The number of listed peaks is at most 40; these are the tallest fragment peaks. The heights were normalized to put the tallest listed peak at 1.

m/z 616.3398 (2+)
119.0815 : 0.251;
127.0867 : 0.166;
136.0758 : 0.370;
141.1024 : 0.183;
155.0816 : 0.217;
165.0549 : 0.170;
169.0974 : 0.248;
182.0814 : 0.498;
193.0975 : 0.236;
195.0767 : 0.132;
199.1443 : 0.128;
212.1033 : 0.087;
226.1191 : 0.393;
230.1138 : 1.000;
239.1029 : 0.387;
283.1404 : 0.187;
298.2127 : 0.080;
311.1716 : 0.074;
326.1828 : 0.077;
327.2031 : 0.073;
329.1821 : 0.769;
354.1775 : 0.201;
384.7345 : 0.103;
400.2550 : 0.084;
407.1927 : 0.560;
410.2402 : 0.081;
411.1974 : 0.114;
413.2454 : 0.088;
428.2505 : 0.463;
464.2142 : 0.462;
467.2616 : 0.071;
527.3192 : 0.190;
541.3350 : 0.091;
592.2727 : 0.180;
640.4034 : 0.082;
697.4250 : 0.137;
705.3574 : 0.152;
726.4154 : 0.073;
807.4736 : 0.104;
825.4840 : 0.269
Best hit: TQVVVLGAGPAGY 0.99
Bonds covered: 10 of 12 | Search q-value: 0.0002 | Neutral mass: 1230.665 Da | Cleavage: one end was not made by the enzyme | Stretches of unproven order: T1-Q2, P10-A11
Identified fragments: y1 (182.0814), y2 (239.1029), y4 (407.1927), y5 (464.2142), y7 (592.2727), y8 (705.3574), b2 (230.1138), b3 (329.1821), b4 (428.2505), b5 (527.3192), b6 (640.4034), b7 (697.4250), b9 (825.4840), b2-H2O (212.1033), b3-H2O (311.1716), b4-H2O (410.2402), b9-H2O (807.4736), a4 (400.2550), int. GP-CO (127.0867), int. PA-CO (141.1024), int. GP (155.0816), int. PA (169.0974), int. VV (199.1443), int. AGP (226.1191), int. GAGP (283.1404), int. VVV (298.2127), int. QVV (327.2031), imm Y (136.0758)

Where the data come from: The digestion used trypsin. Frag. method: HCD.